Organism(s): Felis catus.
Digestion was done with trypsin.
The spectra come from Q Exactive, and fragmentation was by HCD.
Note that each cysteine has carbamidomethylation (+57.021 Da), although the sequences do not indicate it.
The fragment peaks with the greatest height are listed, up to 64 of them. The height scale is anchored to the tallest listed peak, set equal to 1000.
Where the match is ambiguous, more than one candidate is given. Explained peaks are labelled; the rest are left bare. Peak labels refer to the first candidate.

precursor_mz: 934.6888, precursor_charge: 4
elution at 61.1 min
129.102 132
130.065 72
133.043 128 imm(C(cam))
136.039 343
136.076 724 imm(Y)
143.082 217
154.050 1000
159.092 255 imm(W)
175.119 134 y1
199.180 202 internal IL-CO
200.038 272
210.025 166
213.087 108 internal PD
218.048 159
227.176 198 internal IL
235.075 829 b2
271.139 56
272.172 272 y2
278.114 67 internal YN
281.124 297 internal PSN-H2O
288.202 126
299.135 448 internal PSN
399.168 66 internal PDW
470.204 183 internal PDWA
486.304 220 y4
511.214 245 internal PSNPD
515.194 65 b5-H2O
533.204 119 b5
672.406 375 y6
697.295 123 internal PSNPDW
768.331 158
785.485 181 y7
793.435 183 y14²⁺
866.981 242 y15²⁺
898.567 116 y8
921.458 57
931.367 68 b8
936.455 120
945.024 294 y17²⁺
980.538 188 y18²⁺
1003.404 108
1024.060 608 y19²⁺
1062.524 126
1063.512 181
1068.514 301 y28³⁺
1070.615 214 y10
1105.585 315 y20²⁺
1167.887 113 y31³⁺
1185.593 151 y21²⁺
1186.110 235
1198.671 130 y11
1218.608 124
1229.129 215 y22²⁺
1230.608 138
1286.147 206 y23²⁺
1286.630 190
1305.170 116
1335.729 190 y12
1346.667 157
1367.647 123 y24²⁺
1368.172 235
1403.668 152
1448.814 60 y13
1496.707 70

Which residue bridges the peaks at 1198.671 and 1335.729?
The match is histidine (H): gap 137.058, residue mass 137.059.

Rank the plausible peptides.
* SM(ox)PSNPDWAYNSCYSAGVFHLHQGDILSVTIPR (prob. 99%)

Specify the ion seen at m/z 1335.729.
m/z: 1335.729 | Ion: y12 | Description: the last 12 residues (HQGDILSVTIPR), charge 1+

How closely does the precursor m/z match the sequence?
The calculated value is m/z 934.6884, and the resulting error is +0.4 ppm.

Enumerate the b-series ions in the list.
b2, b5 and b8.